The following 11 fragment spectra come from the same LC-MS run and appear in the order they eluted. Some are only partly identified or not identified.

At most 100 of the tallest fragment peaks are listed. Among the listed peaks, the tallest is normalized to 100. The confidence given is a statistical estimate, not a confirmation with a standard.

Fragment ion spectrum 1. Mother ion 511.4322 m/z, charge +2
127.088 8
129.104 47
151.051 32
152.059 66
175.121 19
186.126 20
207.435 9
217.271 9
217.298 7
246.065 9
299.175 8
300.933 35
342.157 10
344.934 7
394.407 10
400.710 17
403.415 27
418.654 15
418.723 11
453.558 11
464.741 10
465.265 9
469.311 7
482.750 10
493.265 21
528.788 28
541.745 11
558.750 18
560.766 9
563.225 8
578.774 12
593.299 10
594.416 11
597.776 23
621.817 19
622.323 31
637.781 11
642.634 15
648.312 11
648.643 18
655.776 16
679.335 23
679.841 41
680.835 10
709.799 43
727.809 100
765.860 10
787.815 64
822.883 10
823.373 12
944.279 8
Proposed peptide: no reliable match
Observed mass: 1020.850 Da

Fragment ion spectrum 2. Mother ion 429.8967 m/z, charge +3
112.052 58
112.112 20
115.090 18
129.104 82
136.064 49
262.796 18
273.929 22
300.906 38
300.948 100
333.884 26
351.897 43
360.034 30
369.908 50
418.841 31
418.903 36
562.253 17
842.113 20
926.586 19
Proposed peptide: unidentified
Observed mass: 1286.668 Da

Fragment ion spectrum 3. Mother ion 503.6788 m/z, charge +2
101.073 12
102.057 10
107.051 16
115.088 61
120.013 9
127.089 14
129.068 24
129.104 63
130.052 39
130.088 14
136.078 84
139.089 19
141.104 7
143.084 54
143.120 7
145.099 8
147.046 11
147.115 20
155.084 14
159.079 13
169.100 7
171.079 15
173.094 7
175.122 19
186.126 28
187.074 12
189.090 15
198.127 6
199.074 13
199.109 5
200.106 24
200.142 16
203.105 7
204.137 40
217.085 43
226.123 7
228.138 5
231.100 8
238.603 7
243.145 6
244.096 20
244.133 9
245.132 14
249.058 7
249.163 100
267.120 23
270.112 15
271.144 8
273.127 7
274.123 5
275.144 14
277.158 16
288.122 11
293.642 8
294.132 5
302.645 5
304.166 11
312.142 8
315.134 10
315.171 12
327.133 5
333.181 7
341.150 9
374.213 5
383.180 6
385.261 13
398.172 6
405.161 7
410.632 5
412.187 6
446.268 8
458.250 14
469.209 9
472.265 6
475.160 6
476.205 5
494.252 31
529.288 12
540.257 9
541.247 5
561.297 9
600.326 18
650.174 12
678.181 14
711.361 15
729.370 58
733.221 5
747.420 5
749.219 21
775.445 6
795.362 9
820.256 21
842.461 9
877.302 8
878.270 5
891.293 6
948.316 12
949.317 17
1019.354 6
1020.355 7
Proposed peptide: no reliable match
Observed mass: 1005.343 Da

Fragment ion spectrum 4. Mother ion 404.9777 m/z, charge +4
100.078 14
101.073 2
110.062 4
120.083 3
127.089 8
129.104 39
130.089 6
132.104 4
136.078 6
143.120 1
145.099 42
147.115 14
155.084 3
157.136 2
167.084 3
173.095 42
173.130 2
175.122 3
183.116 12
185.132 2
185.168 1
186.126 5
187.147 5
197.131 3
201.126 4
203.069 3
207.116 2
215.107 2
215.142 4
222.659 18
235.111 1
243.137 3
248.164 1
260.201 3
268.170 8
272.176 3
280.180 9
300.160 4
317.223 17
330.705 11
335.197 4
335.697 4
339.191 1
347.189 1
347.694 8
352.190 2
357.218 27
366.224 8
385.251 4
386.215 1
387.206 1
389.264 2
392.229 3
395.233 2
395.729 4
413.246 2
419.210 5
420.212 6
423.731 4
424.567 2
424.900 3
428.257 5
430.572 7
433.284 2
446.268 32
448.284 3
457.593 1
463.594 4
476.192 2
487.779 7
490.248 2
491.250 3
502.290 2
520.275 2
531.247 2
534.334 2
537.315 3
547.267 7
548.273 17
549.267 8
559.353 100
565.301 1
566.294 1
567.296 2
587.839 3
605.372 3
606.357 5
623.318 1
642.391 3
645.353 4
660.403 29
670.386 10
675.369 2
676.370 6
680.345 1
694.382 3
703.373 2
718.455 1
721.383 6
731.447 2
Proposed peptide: EVVDTVKTEGDLRR (moderate, 70%)
Observed mass: 1615.882 Da
Peak assignments:
ion	m/z
y(1)+	175.122
a(2)+	201.126
y(3)++	222.659
y(10)+++	392.229
y(7)++	423.731
y(11)+++	430.572
y(12)+++	463.594
y(8)++	487.779
y(9)++	537.315
y(10)++	587.839
y(11)++	645.353

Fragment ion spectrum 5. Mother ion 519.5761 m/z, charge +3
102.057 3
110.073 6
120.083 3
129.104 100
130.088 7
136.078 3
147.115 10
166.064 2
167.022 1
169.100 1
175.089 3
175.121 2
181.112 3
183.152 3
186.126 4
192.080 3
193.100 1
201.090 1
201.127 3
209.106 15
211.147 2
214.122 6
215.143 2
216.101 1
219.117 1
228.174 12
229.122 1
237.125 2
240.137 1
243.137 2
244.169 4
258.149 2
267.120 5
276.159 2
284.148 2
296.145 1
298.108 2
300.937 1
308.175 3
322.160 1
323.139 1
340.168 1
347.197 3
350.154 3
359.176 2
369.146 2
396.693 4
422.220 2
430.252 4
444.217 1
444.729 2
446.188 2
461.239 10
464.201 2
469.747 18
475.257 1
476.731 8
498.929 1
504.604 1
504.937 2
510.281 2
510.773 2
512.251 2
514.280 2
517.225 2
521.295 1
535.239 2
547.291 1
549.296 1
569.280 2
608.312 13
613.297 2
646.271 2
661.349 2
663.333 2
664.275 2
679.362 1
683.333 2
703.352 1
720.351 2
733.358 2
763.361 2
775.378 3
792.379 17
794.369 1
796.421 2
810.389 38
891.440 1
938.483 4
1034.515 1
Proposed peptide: no peptide assigned
Observed mass: 1555.706 Da

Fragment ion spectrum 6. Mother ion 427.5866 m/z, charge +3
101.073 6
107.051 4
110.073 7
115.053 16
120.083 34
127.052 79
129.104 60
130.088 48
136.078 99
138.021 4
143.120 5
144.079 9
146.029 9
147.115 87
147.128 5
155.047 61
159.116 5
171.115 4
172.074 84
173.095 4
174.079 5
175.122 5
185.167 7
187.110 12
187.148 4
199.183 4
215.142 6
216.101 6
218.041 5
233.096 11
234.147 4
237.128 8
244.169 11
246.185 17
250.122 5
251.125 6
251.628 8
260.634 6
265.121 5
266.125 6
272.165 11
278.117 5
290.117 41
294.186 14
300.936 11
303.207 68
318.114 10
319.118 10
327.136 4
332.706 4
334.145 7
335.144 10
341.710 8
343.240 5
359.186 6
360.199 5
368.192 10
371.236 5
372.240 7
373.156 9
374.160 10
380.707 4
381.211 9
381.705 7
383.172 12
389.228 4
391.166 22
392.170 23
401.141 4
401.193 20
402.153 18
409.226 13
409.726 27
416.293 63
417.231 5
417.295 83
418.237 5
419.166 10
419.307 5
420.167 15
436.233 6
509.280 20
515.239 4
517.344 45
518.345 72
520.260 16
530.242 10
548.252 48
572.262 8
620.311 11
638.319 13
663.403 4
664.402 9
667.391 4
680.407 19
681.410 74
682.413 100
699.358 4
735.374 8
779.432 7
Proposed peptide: no confident match
Observed mass: 1279.738 Da

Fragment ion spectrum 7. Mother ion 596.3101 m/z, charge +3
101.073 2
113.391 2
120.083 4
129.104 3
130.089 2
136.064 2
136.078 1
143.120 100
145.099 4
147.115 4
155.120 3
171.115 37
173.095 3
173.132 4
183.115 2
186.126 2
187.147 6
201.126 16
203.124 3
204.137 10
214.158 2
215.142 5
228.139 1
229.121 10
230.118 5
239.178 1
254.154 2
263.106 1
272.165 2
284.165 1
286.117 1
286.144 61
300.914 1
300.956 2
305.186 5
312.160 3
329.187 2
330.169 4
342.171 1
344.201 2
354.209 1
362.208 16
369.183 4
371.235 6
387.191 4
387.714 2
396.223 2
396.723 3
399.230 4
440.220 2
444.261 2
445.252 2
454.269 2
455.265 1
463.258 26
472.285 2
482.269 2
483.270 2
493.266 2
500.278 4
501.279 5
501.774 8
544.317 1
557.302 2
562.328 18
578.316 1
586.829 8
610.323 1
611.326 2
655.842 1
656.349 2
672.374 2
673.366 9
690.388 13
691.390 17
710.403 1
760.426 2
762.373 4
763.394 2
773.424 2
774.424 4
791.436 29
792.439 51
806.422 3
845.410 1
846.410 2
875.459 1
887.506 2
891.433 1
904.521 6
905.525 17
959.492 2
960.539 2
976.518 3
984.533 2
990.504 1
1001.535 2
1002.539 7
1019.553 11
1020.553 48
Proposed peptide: not identified
Observed mass: 1785.908 Da

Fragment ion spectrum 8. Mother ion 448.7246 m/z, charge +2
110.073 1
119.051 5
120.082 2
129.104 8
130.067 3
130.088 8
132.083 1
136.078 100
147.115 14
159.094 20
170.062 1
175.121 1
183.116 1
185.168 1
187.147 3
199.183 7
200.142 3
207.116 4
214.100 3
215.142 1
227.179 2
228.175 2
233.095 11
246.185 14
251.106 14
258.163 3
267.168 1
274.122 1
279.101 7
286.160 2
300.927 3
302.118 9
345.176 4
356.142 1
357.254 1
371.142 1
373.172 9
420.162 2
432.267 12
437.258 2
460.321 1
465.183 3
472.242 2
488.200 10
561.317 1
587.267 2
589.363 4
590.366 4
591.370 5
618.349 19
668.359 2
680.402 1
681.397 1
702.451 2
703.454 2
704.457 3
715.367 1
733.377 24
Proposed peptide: no peptide assigned
Observed mass: 895.435 Da

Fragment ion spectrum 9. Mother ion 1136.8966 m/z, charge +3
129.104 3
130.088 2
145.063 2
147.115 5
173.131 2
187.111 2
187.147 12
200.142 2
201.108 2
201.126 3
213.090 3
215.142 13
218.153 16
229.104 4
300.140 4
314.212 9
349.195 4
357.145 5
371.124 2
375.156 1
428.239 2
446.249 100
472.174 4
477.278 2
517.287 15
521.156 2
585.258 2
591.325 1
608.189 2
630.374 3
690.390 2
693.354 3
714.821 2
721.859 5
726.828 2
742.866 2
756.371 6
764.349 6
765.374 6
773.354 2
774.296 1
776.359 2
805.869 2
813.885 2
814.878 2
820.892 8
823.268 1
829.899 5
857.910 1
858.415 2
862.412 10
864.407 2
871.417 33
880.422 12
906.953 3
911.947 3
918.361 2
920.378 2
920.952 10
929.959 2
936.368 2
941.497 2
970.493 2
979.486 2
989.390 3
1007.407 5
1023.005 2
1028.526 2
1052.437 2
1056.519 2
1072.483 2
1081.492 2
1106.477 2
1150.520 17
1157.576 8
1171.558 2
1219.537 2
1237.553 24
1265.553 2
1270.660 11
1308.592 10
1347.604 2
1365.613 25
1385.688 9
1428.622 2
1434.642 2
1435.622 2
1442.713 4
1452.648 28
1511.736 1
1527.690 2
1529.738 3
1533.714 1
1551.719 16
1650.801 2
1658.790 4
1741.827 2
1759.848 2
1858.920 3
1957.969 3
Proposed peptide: none found
Observed mass: 3407.668 Da

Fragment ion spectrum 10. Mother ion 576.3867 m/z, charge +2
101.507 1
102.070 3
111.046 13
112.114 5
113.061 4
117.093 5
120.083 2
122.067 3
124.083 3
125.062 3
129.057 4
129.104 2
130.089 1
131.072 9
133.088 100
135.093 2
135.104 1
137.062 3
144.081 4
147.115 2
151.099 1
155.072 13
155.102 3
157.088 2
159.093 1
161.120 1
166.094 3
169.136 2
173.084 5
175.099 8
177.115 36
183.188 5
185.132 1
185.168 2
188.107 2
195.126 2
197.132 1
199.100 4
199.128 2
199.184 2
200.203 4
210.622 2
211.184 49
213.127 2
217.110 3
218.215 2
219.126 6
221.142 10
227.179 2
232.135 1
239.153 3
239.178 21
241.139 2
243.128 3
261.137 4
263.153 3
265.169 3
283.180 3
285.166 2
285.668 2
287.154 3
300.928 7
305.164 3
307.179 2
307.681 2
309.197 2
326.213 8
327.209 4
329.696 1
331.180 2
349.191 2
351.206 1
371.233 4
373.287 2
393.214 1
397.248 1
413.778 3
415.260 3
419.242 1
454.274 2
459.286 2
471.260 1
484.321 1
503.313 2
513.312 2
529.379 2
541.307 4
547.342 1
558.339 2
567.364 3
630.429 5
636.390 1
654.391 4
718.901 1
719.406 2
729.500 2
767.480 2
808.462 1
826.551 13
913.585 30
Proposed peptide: unknown
Observed mass: 1150.759 Da

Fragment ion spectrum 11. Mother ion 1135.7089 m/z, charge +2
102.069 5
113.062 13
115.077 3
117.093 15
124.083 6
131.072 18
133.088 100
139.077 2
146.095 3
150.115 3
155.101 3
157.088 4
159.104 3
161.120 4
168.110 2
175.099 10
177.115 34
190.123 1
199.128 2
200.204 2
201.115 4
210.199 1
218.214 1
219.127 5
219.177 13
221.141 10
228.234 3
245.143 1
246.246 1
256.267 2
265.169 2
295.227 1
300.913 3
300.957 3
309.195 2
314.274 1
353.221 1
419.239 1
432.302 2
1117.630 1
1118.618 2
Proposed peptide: unassigned
Observed mass: 2269.403 Da

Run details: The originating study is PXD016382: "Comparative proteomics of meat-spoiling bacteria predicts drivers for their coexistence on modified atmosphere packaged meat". The protease here was trypsin. The measurements used Q Exactive HF-X as the mass spectrometer and HCD for fragmentation.